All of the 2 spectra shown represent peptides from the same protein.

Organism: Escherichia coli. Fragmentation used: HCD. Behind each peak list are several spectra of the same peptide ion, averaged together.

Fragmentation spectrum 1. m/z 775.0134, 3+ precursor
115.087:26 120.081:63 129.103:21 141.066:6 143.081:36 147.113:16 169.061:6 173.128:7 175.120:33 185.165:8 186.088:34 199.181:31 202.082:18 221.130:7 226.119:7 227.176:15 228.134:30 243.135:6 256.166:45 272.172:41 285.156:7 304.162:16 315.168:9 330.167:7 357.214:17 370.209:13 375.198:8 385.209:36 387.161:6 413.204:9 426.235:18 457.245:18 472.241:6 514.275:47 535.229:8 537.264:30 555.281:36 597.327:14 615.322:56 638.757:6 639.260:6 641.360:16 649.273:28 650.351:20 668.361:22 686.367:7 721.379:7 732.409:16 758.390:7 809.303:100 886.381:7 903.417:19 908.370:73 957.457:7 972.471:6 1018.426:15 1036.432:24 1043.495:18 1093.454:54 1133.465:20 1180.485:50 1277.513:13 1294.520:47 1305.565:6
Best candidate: ANVDKLSEDAFDDQC(cam)TGANPR (almost certain)
Annotated peaks: 120.081 imm(F); 615.322 y6; 514.275 y5; 272.172 y2; 186.088 b2; 175.120 y1; 1133.465 y10; 903.417 y8; 457.245 y4; 1043.495 b10; 357.214 internal DKL; 641.360 b6; 1018.426 y9; 597.327 y6-H2O; 285.156 b3; 330.167 internal LSE; 886.381 y8-NH3; 1305.565 b12; 169.061 b2-NH3; 972.471 b9

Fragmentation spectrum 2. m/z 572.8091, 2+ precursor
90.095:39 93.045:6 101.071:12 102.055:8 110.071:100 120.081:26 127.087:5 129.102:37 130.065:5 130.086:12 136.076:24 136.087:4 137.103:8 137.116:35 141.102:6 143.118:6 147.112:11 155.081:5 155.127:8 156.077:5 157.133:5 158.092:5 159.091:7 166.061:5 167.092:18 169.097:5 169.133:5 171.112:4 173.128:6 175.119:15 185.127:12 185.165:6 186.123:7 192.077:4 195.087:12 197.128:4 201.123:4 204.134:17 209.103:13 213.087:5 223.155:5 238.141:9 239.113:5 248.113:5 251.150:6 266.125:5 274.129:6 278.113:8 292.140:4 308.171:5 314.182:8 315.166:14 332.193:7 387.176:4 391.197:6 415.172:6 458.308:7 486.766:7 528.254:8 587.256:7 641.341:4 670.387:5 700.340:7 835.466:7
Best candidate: ATHGGYLLQGK (almost certain)
Annotated peaks: 110.071 imm(H); 129.102 y1-H2O; 136.076 imm(Y); 204.134 y2; 315.166 y3-NH3; 101.071 imm(Q); 130.086 y1-NH3; 147.112 y1; 278.113 internal GGY; 314.182 y3-H2O; 332.193 y3; 186.123 y2-H2O; 587.256 b6; 486.766 y9^2+; 700.340 b7; 835.466 y8; 391.197 internal GGYL; 415.172 internal HGGY; 155.081 b2-H2O; 292.140 b3-H2O

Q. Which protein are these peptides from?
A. Bifunctional aldehyde-alcohol dehydrogenase AdhE (adhE, P0A9Q7).

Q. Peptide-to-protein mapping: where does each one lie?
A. ATHGGYLLQGK (267-277), ANVDKLSEDAFDDQCTGANPR (827-847).

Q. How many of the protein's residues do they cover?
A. The sequence coverage is 32 of 891 residues, equal to 4%.